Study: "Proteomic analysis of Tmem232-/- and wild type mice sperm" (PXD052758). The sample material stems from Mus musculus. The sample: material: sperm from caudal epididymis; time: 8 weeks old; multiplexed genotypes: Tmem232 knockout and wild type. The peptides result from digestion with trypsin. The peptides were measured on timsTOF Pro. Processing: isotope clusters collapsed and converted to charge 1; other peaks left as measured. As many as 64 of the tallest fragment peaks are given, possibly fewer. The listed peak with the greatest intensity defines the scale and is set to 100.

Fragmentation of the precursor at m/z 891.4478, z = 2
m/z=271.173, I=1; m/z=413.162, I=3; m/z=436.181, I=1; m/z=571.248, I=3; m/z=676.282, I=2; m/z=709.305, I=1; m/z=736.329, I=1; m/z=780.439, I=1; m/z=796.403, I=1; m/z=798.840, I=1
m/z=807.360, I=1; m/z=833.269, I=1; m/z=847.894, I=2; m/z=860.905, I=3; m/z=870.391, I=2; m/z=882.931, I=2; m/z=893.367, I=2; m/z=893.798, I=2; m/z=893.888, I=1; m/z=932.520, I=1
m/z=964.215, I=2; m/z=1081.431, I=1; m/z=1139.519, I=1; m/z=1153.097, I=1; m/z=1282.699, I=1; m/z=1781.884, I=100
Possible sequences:
- SREESSGTPAHQLNLR | 60%
Precursor neutral mass: 1780.881 Da
Matched peaks:
271.173,y2-17
571.248,b5-18
676.282,b6
780.439,y6
882.931,prec-17^2
1139.519,b11
1781.884,prec